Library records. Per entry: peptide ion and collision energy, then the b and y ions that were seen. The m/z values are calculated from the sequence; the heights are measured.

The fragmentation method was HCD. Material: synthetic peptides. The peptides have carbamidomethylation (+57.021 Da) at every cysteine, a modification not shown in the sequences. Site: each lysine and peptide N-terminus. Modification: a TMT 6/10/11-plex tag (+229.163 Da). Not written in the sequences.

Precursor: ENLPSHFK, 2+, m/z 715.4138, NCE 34
359.213/210 [b(1)]
376.276/400 [y(1)]
422.748/30 [y(5)(2+)]
473.256/699 [b(2)]
523.344/430 [y(2)]
586.340/609 [b(3)]
660.403/130 [y(3)]
683.393/60 [b(4)]
747.435/110 [y(4)]
770.425/130 [b(5)]
844.488/999 [y(5)]
907.484/140 [b(6)]
957.572/50 [y(6)]
1054.552/120 [b(7)]
1071.615/140 [y(7)]

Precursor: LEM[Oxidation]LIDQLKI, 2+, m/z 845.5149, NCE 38
343.254/248 [b(1)]
472.297/280 [b(2)]
489.360/204 [y(2)]
602.444/82 [y(3)]
619.332/60 [b(3)]
730.502/308 [y(4)]
732.416/69 [b(4)]
779.968/50 [b(9)(2+)]
845.500/999 [b(5)]
958.613/110 [y(6)]
960.527/75 [b(6)]
1071.698/60 [y(7)]
1088.586/35 [b(7)]
1201.670/25 [b(8)]
1218.733/25 [y(8)]

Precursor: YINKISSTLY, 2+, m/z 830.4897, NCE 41
182.081/50 [y(1)]
295.165/60 [y(2)]
393.234/999 [b(1)]
506.318/450 [b(2)]
545.855/270 [b(5)(2+)]
589.371/410 [b(6)(2+)]
620.361/450 [b(3)]
632.887/410 [b(7)(2+)]
683.411/210 [b(8)(2+)]
739.953/70 [b(9)(2+)]
977.618/150 [b(4)]
1040.619/90 [y(7)]
1154.662/90 [y(8)]
1267.746/80 [y(9)]

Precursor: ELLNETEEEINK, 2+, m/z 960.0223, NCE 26
359.213/999 [b(1)]
376.276/500 [y(1)]
472.297/999 [b(2)]
490.319/999 [y(2)]
585.381/999 [b(3)]
603.403/500 [y(3)]
828.466/999 [b(5)]
1091.578/500 [y(7)]
1334.664/500 [y(9)]

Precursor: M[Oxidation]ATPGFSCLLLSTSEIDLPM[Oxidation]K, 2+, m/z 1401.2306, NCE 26
376.276/70 [y(1)]
448.243/110 [b(2)]
549.290/609 [b(3)]
620.364/999 [y(3)]
733.448/919 [y(4)]
848.475/210 [y(5)]
850.433/140 [b(6)]
937.465/60 [b(7)]
961.559/130 [y(6)]
1090.602/40 [y(7)]
1097.496/60 [b(8)]
1127.089/190 [y(18)(2+)]
1177.634/190 [y(8)]
1210.580/120 [b(9)]
1278.681/160 [y(9)]
1323.664/230 [b(10)]
1365.713/460 [y(10)]
1436.748/350 [b(11)]
1478.797/190 [y(11)]
1523.780/80 [b(12)]
1591.881/110 [y(12)]
1624.828/50 [b(13)]
1840.902/60 [b(15)]
1864.996/60 [y(14)]
1952.028/50 [y(15)]

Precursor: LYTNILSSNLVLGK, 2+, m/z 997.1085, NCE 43
343.254/999 [b(1)]
376.276/340 [y(1)]
433.297/669 [y(2)]
506.318/490 [b(2)]
546.381/500 [y(3)]
580.366/20 [y(9)(2+)]
607.365/320 [b(3)]
645.450/170 [y(4)]
721.408/809 [b(4)]
758.534/60 [y(5)]
834.492/370 [b(5)]
872.577/40 [y(6)]
947.576/150 [b(6)]
959.609/40 [y(7)]
1034.608/70 [b(7)]
1046.641/60 [y(8)]
1121.640/20 [b(8)]
1159.725/30 [y(9)]
1235.683/70 [b(9)]
1348.767/20 [b(10)]
1447.836/10 [b(11)]

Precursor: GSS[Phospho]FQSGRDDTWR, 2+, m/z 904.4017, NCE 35
175.119/519 [y(1)]
287.192/160 [b(1)]
361.198/140 [y(2)]
374.224/150 [b(2)]
462.246/999 [y(3)]
577.273/509 [y(4)]
634.294/80 [y(10)(2+)]
692.300/130 [y(5)]
905.422/80 [y(7)]
1267.581/70 [y(10)]

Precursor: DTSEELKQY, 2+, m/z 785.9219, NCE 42
182.081/30 [y(1)]
345.197/999 [b(1)]
446.245/869 [b(2)]
533.277/140 [b(3)]
631.356/110 [b(7)(2+)]
662.319/430 [b(4)]
667.398/160 [y(3)]
695.385/50 [b(8)(2+)]
780.482/110 [y(4)]
791.362/699 [b(5)]
904.446/210 [b(6)]
909.524/40 [y(5)]
1038.567/20 [y(6)]
1125.599/160 [y(7)]
1226.647/80 [y(8)]

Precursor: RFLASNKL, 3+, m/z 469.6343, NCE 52
132.102/110 [y(1)]
193.639/999 [b(1)(2+)]
267.173/170 [b(2)(2+)]
323.716/100 [b(3)(2+)]
359.234/30 [b(4)(2+)]
386.271/559 [b(1)]
459.772/50 [b(6)(2+)]
489.360/180 [y(2)]
533.340/170 [b(2)]
603.403/100 [y(3)]
646.424/100 [b(3)]
690.435/120 [y(4)]
717.461/70 [b(4)]
761.472/70 [y(5)]
804.493/40 [b(5)]
918.536/160 [b(6)]